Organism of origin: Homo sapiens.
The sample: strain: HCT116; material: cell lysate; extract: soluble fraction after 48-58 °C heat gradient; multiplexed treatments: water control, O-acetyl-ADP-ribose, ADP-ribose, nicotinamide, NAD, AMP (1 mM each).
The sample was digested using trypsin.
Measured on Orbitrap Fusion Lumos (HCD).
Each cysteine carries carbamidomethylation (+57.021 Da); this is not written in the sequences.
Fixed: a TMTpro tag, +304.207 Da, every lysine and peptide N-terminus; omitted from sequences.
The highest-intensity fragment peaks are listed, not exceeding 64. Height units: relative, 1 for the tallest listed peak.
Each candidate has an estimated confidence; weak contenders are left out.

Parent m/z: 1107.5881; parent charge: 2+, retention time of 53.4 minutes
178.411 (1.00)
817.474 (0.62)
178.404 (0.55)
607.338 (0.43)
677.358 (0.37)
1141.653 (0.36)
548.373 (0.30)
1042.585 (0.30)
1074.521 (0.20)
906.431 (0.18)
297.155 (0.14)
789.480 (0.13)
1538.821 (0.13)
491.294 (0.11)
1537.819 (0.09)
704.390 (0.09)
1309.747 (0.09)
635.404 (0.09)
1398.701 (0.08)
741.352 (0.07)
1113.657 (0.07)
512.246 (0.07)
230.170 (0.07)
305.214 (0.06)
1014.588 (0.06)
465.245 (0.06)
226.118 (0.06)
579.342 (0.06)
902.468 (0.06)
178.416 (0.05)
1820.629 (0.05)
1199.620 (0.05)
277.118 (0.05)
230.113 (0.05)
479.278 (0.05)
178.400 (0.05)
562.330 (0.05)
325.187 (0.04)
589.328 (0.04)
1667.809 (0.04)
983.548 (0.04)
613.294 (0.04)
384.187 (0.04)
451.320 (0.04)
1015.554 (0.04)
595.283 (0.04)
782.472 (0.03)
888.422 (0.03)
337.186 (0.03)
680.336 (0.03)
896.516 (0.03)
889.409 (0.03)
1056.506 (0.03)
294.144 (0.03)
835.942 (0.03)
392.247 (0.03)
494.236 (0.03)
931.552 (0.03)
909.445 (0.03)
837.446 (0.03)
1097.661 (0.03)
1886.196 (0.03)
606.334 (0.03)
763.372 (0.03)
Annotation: whole tag (305.214), y1 (451.320), b1 (491.294), y2 (548.373), b2 (562.330), y3 (635.404), b3 (677.358), y4 (782.472), y5 (896.516), b5 (902.468), y6 (983.548), b6 (1015.554), y8 (1199.620), y11 (1537.819), y11 13C (1538.821)
First choice: WADPQISESNFSPK
Estimated confidence: confident
Modifications: only the fixed ones | Bond coverage: 11 of 13 | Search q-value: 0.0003 | Organism: Homo sapiens | Residues whose order the peaks leave open: P4-Q5, S7-E8